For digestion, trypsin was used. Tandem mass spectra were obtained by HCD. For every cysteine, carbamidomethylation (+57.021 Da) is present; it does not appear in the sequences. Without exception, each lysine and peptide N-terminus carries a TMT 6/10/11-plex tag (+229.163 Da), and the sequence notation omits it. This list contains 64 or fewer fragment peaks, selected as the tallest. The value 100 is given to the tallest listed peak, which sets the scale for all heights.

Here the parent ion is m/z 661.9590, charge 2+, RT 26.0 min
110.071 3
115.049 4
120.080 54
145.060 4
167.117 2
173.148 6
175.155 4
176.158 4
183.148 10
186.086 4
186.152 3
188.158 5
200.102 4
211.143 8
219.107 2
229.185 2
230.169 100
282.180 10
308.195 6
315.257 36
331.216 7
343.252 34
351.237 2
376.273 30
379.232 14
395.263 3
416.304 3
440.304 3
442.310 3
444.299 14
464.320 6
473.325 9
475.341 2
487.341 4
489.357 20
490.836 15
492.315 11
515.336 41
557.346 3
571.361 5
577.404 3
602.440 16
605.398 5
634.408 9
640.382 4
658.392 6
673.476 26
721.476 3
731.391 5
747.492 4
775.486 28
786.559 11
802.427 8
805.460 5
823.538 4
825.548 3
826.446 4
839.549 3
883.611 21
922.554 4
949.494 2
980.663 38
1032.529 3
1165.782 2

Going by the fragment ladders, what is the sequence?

The precursor sits at m/z 661.9590 with charge 2+, so the neutral mass is 1321.903 Da.

y ladder (C-terminus first), start = water + proton (19.018):
y1 376.273: +357.255 = K(+229.16)
y2 489.357: +113.084 = L/I
y3 602.440: +113.083 = L/I
y4 673.476: +71.036 = A
y5 786.559: +113.083 = L/I
y6 883.611: +97.052 = P
y7 980.663: +97.052 = P
Difference between MH+ and the last y ion: 342.25 = L/I with the terminal +229.16

b ladder, read from the N-terminal end, beginning with a proton (1.007):
b1 343.252: +342.245 = L/I with the terminal +229.16
b2 440.304: +97.052 = P
b? 721.476: +281.172 = an unassigned stretch
Delta mass, final b ion to full peptide (MH+ minus water): 583.42 = an unassigned stretch

It matches LPPLALLK, which is 1321.910 Da by calculation. The masses do not tell L from I, so that choice is not read from the ladders.

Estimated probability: 0.99
Annotated peaks: 230.169 -> intact tag, 282.180 -> internal-PLA, 308.195 -> internal-PPL, 315.257 -> a1, 343.252 -> b1, 376.273 -> y1, 379.232 -> internal-PPLA, 395.263 -> internal-PLAL, 440.304 -> b2, 442.310 -> y6^2, 489.357 -> y2, 490.836 -> y7^2, 492.315 -> internal-PPLAL, 602.440 -> y3, 605.398 -> internal-PPLALL, 673.476 -> y4, 721.476 -> b5, 786.559 -> y5, 883.611 -> y6, 980.663 -> y7